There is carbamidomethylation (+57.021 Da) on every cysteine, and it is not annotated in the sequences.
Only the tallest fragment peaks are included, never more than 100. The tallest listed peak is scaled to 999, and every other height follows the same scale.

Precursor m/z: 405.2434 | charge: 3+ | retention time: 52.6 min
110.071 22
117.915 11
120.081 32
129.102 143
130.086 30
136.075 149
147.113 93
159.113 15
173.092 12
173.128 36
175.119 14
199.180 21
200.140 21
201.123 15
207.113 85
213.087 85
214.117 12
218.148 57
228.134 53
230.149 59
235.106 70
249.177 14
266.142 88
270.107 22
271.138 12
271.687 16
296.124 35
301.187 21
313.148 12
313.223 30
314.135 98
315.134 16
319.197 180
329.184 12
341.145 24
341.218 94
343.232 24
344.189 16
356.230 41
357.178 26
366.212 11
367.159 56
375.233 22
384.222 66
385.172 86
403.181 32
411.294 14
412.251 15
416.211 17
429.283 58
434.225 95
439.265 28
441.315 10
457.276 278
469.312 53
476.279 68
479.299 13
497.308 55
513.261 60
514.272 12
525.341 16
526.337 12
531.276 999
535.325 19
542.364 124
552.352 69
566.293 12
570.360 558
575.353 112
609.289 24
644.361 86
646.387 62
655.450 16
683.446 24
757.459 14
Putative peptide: TKGGIIIPDTAK [99%]
Mods: none; Theoretical neutral mass: 1212.7078 Da; Backbone bonds with an ion: 9 of 11; Measured neutral mass: 1212.708 Da; Order taken from the database: T1-K2
Marked peaks:
531.276,y5
570.360,b6
457.276,b5
319.197,y3
129.102,y1-H2O
542.364,a6
314.135,int(PDT)
434.225,y4
341.218,int(GGII)
147.113,y1
266.142,y5 2+
644.361,y6
385.172,int(PDTA)
213.087,int(PD)
552.352,b6-H2O
513.261,y5-H2O
230.149,b2
429.283,a5
218.148,y2
228.134,int(GGI)
356.230,int(KGGI)
296.124,int(PDT-H2O)
130.086,y1-NH3
439.265,b5-H2O
683.446,b7
301.187,y3-H2O
200.140,y2-H2O
416.211,y4-H2O
655.450,a7
344.189,b4
201.123,y2-NH3
173.092,int(TA)
Likely also present: YAVTLSR (2+), giving y1 175.119, b2 235.106, y3 375.233, y4 476.279, y5 575.353, y6 646.387

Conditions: Enzyme used for proteolysis: trypsin. Fragmentation: HCD; instrument: Orbitrap Exploris 480.